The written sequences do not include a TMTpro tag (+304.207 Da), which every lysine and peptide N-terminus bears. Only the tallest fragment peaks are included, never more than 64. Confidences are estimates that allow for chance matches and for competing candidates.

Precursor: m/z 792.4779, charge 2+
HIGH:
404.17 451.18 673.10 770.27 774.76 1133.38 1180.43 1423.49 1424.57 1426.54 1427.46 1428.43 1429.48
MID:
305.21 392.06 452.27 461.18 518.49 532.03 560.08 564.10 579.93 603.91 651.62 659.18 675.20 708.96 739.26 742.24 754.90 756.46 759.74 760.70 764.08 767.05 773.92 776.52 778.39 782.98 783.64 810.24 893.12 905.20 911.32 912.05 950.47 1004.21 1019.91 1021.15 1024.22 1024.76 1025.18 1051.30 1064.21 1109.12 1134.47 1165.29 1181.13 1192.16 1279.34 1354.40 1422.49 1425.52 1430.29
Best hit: VGVLTTEEK 0.99
Mods: only the fixed ones
Molecular formula: C58[13C]14H124N12[15N]4O22
Theoretical neutral mass: 1582.9427 Da
Mass error: -0.9 ppm
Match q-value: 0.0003
Neutral mass: 1582.941 Da
Order not shown by the fragments: none
Peak annotations: 451.18 -> y1, 579.93 -> y2, 708.96 -> y3, 810.24 -> y4, 911.32 -> y5, 1024.22 -> y6, 1180.43 -> y8, 404.17 -> b1, 461.18 -> b2, 560.08 -> b3, 673.10 -> b4, 1004.21 -> b7, 1133.38 -> b8, 756.46 -> b5-H2O, 532.03 -> a3, 452.27 -> y1 iso1, 1134.47 -> b8 iso1

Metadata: The sample is from Bacillus phage SPO1. Proteins were digested with trypsin. Acquisition: CID on Orbitrap Eclipse. Fragment masses are of low resolution, good to about 0.5 m/z.